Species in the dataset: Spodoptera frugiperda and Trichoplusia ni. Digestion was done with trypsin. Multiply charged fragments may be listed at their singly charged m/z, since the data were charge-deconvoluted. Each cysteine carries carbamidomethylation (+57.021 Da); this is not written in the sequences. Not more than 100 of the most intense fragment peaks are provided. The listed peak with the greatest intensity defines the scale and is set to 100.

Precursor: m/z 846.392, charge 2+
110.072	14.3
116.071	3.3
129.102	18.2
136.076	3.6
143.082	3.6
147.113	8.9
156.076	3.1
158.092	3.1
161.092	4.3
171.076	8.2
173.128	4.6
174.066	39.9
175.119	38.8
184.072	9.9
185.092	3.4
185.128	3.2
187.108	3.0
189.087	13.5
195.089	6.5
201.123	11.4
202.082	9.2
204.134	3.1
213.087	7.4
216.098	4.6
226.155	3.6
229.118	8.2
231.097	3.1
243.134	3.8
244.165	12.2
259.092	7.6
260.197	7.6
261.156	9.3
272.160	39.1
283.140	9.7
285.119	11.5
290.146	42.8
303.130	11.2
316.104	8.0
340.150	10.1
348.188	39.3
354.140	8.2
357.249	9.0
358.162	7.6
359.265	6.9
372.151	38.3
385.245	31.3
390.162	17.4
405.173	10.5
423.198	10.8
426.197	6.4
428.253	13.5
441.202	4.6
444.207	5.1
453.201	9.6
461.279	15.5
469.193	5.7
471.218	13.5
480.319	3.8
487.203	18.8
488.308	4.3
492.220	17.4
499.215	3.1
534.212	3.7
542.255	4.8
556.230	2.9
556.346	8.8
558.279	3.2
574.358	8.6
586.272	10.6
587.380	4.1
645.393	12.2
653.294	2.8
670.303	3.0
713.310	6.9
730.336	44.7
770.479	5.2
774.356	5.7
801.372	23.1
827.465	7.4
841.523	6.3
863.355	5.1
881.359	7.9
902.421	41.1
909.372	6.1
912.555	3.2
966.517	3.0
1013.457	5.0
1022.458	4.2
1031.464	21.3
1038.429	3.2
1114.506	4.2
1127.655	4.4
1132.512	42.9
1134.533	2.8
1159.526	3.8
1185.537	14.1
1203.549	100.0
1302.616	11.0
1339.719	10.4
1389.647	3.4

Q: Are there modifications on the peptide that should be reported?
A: The answer is no.

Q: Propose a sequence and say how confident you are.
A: STNSVATETAPVEDDR
Assignment confidence: very strong

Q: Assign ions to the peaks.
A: 158.092 y1-NH3, 161.092 a2, 171.076 b2-H2O, 175.119 y1, 184.072 internal-NS-H2O, 187.108 internal-SV, 189.087 b2, 201.123 internal-VE-CO, 202.082 internal-NS, 213.087 internal-TE-H2O, 216.098 internal-TN, 229.118 internal-VE, 231.097 internal-TE, 272.160 internal-VAT, 285.119 b3-H2O, 290.146 y2, 303.130 b3, 372.151 b4-H2O, 390.162 b4, 405.173 y3, 471.218 b5-H2O, 534.212 y4, 542.255 b6-H2O, 713.310 y6-NH3, 730.336 y6, 801.372 y7, 902.421 y8, 1013.457 y9-H2O, 1031.464 y9, 1114.506 y10-H2O, 1132.512 y10, 1185.537 y11-H2O, 1203.549 y11, 1302.616 y12, 1389.647 y13

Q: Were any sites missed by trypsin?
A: None.

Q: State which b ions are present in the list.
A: b2, b3 and b4.